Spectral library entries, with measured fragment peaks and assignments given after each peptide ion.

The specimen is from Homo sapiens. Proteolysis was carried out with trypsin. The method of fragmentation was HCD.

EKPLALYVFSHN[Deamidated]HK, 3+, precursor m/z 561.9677
110.071 <0.11> (H immonium)
112.112 <0.03>
114.128 <0.09>
120.080 <0.18> (F immonium)
129.102 <1.00> (y(1)-H2O)
130.086 <0.05> (y(1)-NH3)
132.105 <0.02>
136.076 <0.23> (Y immonium)
146.096 <0.08>
147.113 <0.08> (y(1))
156.077 <0.04>
157.134 <0.05>
159.092 <0.03>
177.202 <0.03>
183.149 <0.25>
184.211 <0.03>
185.129 <0.05>
211.144 <0.17>
218.150 <0.03>
222.124 <0.04>
240.134 <0.20> (b(2)-H2O)
254.150 <0.03>
258.145 <0.03> (b(2))
259.181 <0.15>
266.162 <0.06> (y(2)-H2O)
282.181 <0.27> (int. PLA)
284.172 <0.19> (y(2))
287.176 <0.05>
318.842 <0.03>
337.184 <0.03> (b(3)-H2O)
348.191 <0.03> (int. ALY)
364.095 <0.02>
376.921 <0.03>
387.592 <0.03>
395.265 <0.10> (int. PLAL)
399.200 <0.09> (y(3))
408.757 <0.04>
487.193 <0.03> (int. FSHN[Deamidated])
536.259 <0.04> (y(4))
558.332 <0.06> (int. PLALY)
560.233 <0.02>
594.188 <0.02>
605.280 <0.05> (y(5)-H2O)
606.243 <0.02>
623.292 <0.05> (y(5))
624.338 <0.03>
632.530 <0.04>
652.404 <0.04> (b(6))
657.403 <0.05> (int. PLALYV)
671.131 <0.03>
752.349 <0.05> (y(6)-H2O)
770.360 <0.05> (y(6))
836.482 <0.04>
869.428 <0.05> (y(7))
941.127 <0.03>
973.395 <0.03>
1032.480 <0.04>
1070.098 <0.03>
1221.661 <0.03>
1247.667 <0.03>
1250.783 <0.02>
1368.060 <0.03>
1369.047 <0.03>
1579.323 <0.03>
P(correct): 0.99

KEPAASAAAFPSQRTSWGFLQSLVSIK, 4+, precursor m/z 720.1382
200.139 <0.07>
228.134 <0.22>
240.134 <0.12> (b(2)-H2O)
258.144 <0.07> (b(2))
260.197 <0.07> (y(2))
283.140 <0.31>
285.156 <0.29>
319.170 <0.08> (b(7)-H2O++)
347.229 <0.21> (y(3))
363.692 <0.14> (b(8)++)
382.210 <0.11>
399.210 <0.09> (b(9)++)
446.297 <0.13> (y(4))
469.241 <0.09> (int. PAASAA)
497.237 <0.06>
503.283 <0.13>
540.277 <0.10>
559.381 <0.06> (y(5))
566.271 <0.07>
632.325 <0.20>
645.347 <0.08> (y(17)+++)
645.692 <0.07>
646.417 <0.30> (y(6))
655.342 <0.32> (b(7))
657.339 <0.07>
679.343 <0.10>
726.379 <0.43> (b(8))
731.407 <0.08>
745.409 <0.37>
757.453 <0.09> (y(7)-NH3)
774.475 <0.35> (y(7))
779.404 <0.09> (b(9)-H2O)
797.416 <0.82> (b(9))
811.460 <0.09> (y(14)++)
828.924 <0.06>
829.428 <0.09>
858.497 <0.16>
887.562 <0.17> (y(8))
900.431 <0.13>
918.998 <0.08> (y(16)++)
919.502 <0.11> (y(16)++ isotope)
922.460 <0.12> (b(18)++)
944.487 <0.23> (b(10))
945.520 <0.30>
955.604 <0.12>
958.528 <0.07> (y(17)-H2O++)
959.025 <0.12> (y(17)-NH3++)
967.529 <1.00> (y(17)++)
995.992 <0.12> (b(19)++)
996.983 <0.07>
1041.063 <0.12> (y(18)++)
1042.614 <0.71>
1047.503 <0.15>
1060.553 <0.47>
1076.591 <0.07> (y(19)++)
1077.078 <0.09>
1083.675 <0.08>
1091.652 <0.07> (y(10))
1124.762 <0.08>
1159.622 <0.31>
1160.604 <0.14>
1161.587 <0.10>
1212.716 <0.08>
1587.839 <0.06>
P(correct): 0.99